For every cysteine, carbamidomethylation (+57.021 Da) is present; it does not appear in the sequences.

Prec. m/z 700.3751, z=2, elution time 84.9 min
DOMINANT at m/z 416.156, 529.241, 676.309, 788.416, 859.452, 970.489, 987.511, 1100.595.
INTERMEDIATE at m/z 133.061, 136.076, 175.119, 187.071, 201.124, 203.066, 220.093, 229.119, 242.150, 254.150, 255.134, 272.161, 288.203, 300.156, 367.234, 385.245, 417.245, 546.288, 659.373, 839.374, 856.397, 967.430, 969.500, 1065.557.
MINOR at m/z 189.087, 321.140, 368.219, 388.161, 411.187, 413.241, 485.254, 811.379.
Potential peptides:
  AN(+0.98)LLQAEIEELR (near certain, 98%)
PTMs: deamidation on N2; Elemental formula: C60H102N16O22; Share of listed intensity explained: 60%; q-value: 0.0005; Neutral mass: 1398.736 Da; Residues the ladder does not order: A1-N2
Annotation: {"y1 +R": 175.119, "y2 +L": 288.203, "y3 +E": 417.245, "y4 +E": 546.288, "y5 +I": 659.373, "y6 +E": 788.416, "y7 +A": 859.452, "y8 +Q": 987.511, "y9 +L": 1100.595, "b2 +AN(+0.98)": 187.071, "b3 +L": 300.156, "b4 +L": 413.241, "y8-H2O": 969.500, "y8-NH3": 970.489, "y8-H2O^2": 485.254, "a3": 272.161, "a4": 385.245, "internal N(+0.98)L-CO": 201.124, "internal N(+0.98)L": 229.119, "internal LQ": 242.150}

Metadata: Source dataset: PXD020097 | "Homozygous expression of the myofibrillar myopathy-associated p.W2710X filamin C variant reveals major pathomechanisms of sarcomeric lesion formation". Organism of origin: Mus musculus. The study examines homozygous knock-in mice carrying the myofibrillar myopathy-associated filamin C p.W2711X truncation to uncover mechanisms of sarcomeric lesion formation. Type I and type II fibers were laser-microdissected from soleus muscle of homozygous and wild-type mice and compared by label-free spectral-counting proteomics. Conditions of this sample: material: soleus muscle fiber sarcoplasm, laser-microdissected; extract: tryptic digest. Proteins were proteolysed with trypsin. The instrument in this experiment was Q Exactive.